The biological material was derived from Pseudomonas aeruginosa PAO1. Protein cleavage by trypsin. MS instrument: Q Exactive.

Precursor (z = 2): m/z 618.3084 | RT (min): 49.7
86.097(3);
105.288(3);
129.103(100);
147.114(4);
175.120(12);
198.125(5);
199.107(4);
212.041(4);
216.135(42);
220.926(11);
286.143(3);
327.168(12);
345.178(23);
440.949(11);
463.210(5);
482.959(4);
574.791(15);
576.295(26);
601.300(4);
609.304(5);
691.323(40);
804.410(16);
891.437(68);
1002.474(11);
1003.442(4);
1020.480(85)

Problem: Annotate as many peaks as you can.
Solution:
| m/z | ion |
|---|---|
| 175.12 | y1 +R |
| 463.21 | y3 +C(cam)Q |
| 576.30 | y4 +L |
| 691.32 | y5 +D |
| 804.41 | y6 +I |
| 891.44 | y7 +S |
| 1020.48 | y8 +E |
| 574.79 | y9++ +K |
| 216.14 | b2 +SK |
| 345.18 | b3 +E |
| 1002.47 | y8-H2O |
| 198.13 | b2-H2O |
| 199.11 | b2-NH3 |
| 327.17 | b3-H2O |
| 609.30 | precursor-H2O++ |
| 86.10 | imm L/I |

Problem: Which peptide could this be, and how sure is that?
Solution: SKESIDLC(cam)QR - 99%

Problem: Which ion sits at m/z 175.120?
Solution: That peak, m/z 175.120, is y1: the last residue (R), charge 1+.

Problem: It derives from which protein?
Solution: Glutathione peroxidase (PA1287, Q9I457), residues 37 to 46.